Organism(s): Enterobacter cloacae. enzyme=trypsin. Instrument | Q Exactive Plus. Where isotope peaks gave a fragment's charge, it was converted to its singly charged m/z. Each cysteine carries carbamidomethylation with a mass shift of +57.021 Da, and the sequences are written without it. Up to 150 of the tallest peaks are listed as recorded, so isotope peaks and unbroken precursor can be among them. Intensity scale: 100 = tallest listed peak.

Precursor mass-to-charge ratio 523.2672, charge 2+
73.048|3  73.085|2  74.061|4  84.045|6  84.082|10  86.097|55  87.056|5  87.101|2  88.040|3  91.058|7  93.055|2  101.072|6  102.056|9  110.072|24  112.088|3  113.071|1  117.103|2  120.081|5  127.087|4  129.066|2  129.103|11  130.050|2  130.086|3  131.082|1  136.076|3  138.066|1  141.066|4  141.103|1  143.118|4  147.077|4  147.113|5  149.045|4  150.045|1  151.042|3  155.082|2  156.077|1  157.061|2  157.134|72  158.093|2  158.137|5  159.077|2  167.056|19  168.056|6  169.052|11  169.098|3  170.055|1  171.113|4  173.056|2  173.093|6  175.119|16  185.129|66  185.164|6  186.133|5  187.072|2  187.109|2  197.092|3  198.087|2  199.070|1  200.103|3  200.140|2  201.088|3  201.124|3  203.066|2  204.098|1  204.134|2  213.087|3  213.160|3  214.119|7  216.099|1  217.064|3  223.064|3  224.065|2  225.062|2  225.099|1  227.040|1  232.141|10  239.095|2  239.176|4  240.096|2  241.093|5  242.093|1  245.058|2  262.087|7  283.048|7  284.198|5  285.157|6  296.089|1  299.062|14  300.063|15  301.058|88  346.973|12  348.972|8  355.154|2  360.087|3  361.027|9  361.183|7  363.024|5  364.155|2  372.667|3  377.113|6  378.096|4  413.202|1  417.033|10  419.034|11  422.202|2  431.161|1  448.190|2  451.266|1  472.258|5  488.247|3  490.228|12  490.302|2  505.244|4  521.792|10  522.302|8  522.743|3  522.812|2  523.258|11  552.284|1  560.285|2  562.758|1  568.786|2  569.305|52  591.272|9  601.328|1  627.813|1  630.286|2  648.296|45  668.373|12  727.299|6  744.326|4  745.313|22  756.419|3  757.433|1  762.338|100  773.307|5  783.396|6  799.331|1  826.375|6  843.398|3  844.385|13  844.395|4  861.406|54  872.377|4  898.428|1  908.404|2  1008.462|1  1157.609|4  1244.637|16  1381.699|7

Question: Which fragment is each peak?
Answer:
- imm T, 74.06
- imm E-18, 84.05
- imm L/I, 86.10
- imm N, 87.06
- imm L/I M+1, 87.10
- imm E, 102.06
- imm R-17, 112.09
- internal-GT-28, 131.08
- internal-GT-18, 141.07
- a2, 157.13
- y1-17, 158.09
- a2 M+1, 158.14
- internal-GT, 159.08
- y1, 175.12
- b2, 185.13
- internal-LV-28, 185.16
- b2 M+1, 186.13
- internal-EG, 187.07
- internal-LV, 213.16
- internal-VN, 214.12
- y2, 232.14
- b3, 284.20
- y3, 361.18
- y7-18^2, 372.67
- y8-18^2, 422.20
- y4, 490.23
- y5, 591.27
- y6-18, 630.29
- y6, 648.30
- y7-18, 744.33
- y7-17, 745.31
- y7, 762.34
- y8-18, 843.40
- y8-17, 844.39
- y8, 861.41

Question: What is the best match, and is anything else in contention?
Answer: ALVNGTEEGR (99%)